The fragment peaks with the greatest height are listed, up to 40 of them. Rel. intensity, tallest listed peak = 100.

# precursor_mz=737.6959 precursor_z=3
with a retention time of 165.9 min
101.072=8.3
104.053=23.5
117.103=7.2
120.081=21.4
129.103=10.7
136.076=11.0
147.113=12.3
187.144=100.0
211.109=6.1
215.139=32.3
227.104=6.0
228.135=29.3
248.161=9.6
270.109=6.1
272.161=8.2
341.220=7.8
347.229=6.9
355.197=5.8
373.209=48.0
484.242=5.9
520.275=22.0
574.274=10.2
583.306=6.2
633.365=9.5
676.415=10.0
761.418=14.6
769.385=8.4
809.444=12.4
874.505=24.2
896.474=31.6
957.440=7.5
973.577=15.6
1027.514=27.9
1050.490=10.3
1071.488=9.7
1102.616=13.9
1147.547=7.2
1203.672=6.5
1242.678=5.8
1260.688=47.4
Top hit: VQLGGADQMGNIMSGYELVTK - 99%
Calculated mass: 2210.0711 Da; Error: -2.4 ppm; Cleavages seen: 11 of 20; Precursor neutral mass: 2210.066 Da; Order not shown by the fragments: V1-Q2, G4-Q8, M9-G10, G15-L18
Labelled peaks: 147.113 y1 +K; 248.161 y2 +T; 347.229 y3 +V; 809.444 y7; 896.474 y8 +S; 1027.514 y9 +M; 228.135 b2 +VQ; 341.220 b3 +L; 769.385 b8; 957.440 b10 +MG; 1071.488 b11 +N; 129.103 y1-H2O; 211.109 b2-NH3; 101.072 imm. Q; 104.053 imm. M; 136.076 imm. Y

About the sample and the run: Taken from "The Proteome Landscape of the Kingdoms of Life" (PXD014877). Experimental condition: organism: Gallus gallus; fraction: high-pH fraction 7. Protein digestion was performed with trypsin. Instrument: Q Exactive; fragmentation: HCD.